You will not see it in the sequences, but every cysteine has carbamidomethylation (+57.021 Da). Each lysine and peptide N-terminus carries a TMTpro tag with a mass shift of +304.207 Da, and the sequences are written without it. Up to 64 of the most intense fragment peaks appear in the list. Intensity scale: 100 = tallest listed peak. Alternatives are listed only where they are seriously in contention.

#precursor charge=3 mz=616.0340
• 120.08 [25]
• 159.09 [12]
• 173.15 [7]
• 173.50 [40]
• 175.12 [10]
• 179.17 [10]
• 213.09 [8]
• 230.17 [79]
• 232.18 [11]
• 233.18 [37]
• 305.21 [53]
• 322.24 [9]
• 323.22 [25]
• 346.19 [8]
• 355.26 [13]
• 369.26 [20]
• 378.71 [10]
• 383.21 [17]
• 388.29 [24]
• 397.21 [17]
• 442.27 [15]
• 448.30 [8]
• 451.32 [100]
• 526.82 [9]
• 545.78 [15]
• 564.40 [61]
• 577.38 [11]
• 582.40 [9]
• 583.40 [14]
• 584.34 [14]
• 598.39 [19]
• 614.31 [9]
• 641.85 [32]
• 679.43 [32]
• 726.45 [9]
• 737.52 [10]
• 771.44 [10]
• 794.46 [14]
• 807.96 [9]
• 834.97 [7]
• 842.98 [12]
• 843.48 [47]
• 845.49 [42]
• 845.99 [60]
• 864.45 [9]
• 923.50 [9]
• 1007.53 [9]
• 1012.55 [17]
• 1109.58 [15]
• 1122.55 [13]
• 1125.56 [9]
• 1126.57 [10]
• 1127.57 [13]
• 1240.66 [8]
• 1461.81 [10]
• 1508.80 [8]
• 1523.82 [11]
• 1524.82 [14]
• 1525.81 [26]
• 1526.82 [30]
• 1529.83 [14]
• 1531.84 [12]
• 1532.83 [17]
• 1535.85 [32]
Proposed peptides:
- KWEDDLK (0.99)
Modifications: only the fixed ones | Chemical formula: C66[13C]21H139N13[15N]6O23 | Theoretical neutral mass: 1845.0818 Da | Precursor mass error: -0.9 ppm | Bonds covered: 6 of 6 | Taxon: Rattus norvegicus | Neutral mass: 1845.080 Da
Explained peaks: y1 (451.32) | y2 (564.40) | intact tag (305.21) | y3 (679.43) | b5^2+ (641.85) | b1^2+ (369.26) | y6 (1109.58) | b4^2+ (584.34) | y4 (794.46) | imm(W) (159.09) | b1 (737.52) | y5 (923.50) | b3^2+ (526.82)

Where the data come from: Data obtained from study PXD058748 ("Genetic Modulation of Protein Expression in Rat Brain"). Organism: Rattus norvegicus. enzyme=trypsin. The instrument in this experiment was Orbitrap Fusion; ions were fragmented by HCD.